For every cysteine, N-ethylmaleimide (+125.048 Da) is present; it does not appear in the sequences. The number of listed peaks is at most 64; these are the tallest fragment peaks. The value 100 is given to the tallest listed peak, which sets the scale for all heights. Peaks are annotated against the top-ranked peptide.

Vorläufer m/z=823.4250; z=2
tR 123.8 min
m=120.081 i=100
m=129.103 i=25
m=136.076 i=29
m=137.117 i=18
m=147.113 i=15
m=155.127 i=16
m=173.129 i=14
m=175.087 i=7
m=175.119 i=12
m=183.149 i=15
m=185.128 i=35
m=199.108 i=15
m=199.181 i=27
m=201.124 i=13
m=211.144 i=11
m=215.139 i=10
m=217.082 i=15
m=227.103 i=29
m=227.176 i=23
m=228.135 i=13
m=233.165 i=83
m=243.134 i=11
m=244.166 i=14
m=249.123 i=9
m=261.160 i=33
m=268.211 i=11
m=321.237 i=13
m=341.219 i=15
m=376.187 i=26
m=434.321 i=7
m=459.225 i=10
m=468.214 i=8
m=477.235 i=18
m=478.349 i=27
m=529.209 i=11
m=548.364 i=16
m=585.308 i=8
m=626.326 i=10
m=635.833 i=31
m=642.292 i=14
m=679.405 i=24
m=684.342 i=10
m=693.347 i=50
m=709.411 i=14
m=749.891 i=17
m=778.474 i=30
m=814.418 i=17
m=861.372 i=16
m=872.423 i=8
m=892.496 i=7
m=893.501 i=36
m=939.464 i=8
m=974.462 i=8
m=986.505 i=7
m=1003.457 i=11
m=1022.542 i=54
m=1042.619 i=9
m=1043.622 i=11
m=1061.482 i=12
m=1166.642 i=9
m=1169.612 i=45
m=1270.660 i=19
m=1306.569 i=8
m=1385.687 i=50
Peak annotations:
ion	m/z
y1 +R[Label:13C(6)15N(4)]	185.128
y2 +K[Label:13C(6)15N(2)]	321.237
y3 +L	434.321
y4 +N	548.364
y5 +M	679.405
y6 +V	778.474
y7 +D	893.501
y8 +E	1022.542
y9 +F	1169.612
y9^2+	585.308
y10 +T	1270.660
y10^2+	635.833
y11 +D	1385.687
y11^2+	693.347
y12^2+ +L	749.891
b2 +FL	261.160
b3 +D	376.187
b4 +T	477.235
y11-18^2+	684.342
b4-18	459.225
a2	233.165
p-18^2+	814.418
internal DT	217.082
internal NL	228.135
internal TF	249.123
imm. F	120.081
Assignment: FLDTFEDVMNLK[Label:13C(6)15N(2)]R[Label:13C(6)15N(4)]
Estimated confidence: 99%
PTMs: a heavy SILAC label on K12 and a heavy SILAC label on R13; Precursor error: +3.3 ppm; Bond coverage: 12 of 12; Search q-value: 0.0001; Protein's organism: Drosophila melanogaster; Measured neutral mass: 1644.835 Da

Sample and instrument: Taxonomy: Drosophila melanogaster. Conditions of this sample: strain: S2R+; material: cells; silac mix: Hakai knockdown (heavy) vs lacZ control knockdown (light), forward. Digestion enzyme: trypsin. The peptide ions were fragmented by HCD; the mass spectrometer was Q Exactive Plus.